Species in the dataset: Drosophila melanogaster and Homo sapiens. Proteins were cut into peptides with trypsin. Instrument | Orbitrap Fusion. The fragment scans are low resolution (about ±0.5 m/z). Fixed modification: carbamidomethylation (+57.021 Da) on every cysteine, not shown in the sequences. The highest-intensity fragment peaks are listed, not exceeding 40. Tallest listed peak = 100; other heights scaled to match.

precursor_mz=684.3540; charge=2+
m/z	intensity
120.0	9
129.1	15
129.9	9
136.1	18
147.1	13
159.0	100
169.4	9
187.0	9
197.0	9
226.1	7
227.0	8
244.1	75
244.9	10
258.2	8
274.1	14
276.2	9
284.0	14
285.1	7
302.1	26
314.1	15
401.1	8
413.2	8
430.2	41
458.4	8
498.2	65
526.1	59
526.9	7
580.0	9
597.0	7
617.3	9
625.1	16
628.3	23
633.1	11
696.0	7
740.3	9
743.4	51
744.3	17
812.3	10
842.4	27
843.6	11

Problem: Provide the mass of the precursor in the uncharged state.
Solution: 1366.693 Da, obtained as 2 × (m/z − 1.00728).

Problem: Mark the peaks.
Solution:
147.1,y_1 +K
244.1,y_2 +P
430.2,y_3 +W
628.3,y_5 +VV
743.4,y_6 +D
842.4,y_7 +V
526.1,b_4
625.1,b_5 +V
740.3,b_6 +D
129.1,y_1-H2O
226.1,y_2-H2O
227.0,y_2-NH3
197.0,a_2
498.2,a_4
159.0,imm. W
526.9,b_4 13C
744.3,y_6 13C

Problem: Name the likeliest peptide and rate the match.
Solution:
1. [Gln->pyro-Glu]-QIDWVDVVWPK (0.99)

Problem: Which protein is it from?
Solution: JmjC domain-containing histone demethylation protein 1 (Kdm2, Q9VHH9, Drosophila melanogaster), residues 197 to 207; it is shared, with other genes numbering 1.

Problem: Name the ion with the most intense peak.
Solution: m/z 159.0 corresponds to imm. W, i.e. the immonium ion of tryptophan.

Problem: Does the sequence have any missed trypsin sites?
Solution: None.

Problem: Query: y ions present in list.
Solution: y1, y2, y3, y5, y6 and y7.